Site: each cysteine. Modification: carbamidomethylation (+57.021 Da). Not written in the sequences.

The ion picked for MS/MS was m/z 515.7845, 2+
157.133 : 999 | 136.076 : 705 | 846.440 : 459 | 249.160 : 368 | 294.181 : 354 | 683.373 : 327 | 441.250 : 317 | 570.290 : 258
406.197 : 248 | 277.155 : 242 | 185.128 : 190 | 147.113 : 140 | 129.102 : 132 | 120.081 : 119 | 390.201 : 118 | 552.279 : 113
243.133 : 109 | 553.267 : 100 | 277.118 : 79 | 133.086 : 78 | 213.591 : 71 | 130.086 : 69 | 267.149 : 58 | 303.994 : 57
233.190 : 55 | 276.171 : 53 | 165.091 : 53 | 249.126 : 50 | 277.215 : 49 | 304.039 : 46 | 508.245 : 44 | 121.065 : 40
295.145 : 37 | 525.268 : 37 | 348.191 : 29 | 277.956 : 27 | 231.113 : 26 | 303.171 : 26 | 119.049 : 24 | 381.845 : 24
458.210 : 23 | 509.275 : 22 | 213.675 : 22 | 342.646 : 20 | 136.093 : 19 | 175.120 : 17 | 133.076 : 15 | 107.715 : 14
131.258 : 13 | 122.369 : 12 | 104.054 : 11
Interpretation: ALYLEFFK
Confidence: 99%
Modifications: none
Monoisotopic mass: 1029.5535 Da
Bonds covered: 6 of 7
Protein match: Alanine--tRNA ligase (alaS, A0AAI8QHM3)
Species: Helicobacter cinaedi
Assigned peaks: F immonium at 120.08 | y1-H2O at 129.10 | y1-NH3 at 130.09 | Y immonium at 136.08 | y1 at 147.11 | a2 at 157.13 | b2 at 185.13 | int. LE at 243.13 | int. FF-CO at 267.15 | y2-H2O at 276.17 | int. EF at 277.12 | y2-NH3 at 277.16 | y2 at 294.18 | int. FF at 295.15 | b3 at 348.19 | int. LEF at 390.20 | int. YLE at 406.20 | y3 at 441.25 | y4-H2O at 552.28 | y4-NH3 at 553.27 | y4 at 570.29 | y5 at 683.37 | y6 at 846.44

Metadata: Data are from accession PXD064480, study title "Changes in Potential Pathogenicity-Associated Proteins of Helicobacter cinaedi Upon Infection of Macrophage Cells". Source organism: Helicobacter cinaedi CCUG 18818 = ATCC BAA-847. The protein sample was treated with trypsin for digestion. MS used: Q Exactive HF.